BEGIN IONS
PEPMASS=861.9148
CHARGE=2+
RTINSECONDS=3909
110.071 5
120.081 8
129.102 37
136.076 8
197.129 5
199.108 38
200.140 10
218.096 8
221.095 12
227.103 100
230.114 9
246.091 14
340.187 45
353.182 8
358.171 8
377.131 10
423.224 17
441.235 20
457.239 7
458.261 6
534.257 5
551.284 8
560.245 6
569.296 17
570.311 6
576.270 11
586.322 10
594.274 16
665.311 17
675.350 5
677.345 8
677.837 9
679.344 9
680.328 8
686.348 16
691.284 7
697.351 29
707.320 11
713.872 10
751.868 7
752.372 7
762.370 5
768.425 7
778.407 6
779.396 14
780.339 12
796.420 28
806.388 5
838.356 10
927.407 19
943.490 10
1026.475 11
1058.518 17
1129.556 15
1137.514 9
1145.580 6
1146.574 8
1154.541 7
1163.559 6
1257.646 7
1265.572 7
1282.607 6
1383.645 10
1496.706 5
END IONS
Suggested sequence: PELTQQVFDAKNMMA
Posterior probability: 99%
Chemical formula: C74H119N19O24S2
Explained intensity: 77%
Bond coverage: 12 of 14
Species: Homo sapiens
Measured neutral mass: 1721.815 Da
Annotation:
ion	m/z
y2+ +MA	221.095
y5+ +KNM	594.274
y6+ +A	665.311
y7+ +D	780.339
y8+ +F	927.407
y9+ +V	1026.475
y10+ +Q	1154.541
y12+ +TQ	1383.645
b2+ +PE	227.103
b3+ +L	340.187
b4+ +T	441.235
b5+ +Q	569.296
b6+ +Q	697.351
b7+ +V	796.420
b8+ +F	943.490
b9+ +D	1058.518
b10+ +A	1129.556
b11+ +K	1257.646
b12++ +N	686.348
b13++ +M	751.868
y10-NH3+	1137.514
y11-NH3+	1265.572
b4-H2O+	423.224
b5-H2O+	551.284
b6-H2O+	679.344
b6-NH3+	680.328
b7-H2O+	778.407
b7-NH3+	779.396
b12-H2O++	677.345
b12-NH3++	677.837
a2+	199.108
a7+	768.425
int. AK	200.140
int. NM-CO	218.096
int. TQ	230.114
int. NM	246.091
int. TQQ	358.171
int. NMM	377.131
int. TQQV	457.239
immonium F	120.081
b13++ M+1	752.372

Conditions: Species listed for the study: Escherichia coli and Homo sapiens. The study asks whether proteasome-derived peptides act as antimicrobial defense peptides and how proteasome composition changes during bacterial infection. A549 lung epithelial cells were infected with Salmonella enterica for 1 or 4 hours in triplicate and analysed by whole-cell shotgun proteomics, peptidomics of proteasome-derived peptides (MAPP) and proteasome pull-down proteomics. Conditions of this sample: strain: A549; material: cells. No protease step here; the peptides were measured undigested. Acquired on Orbitrap Exploris 480 with HCD.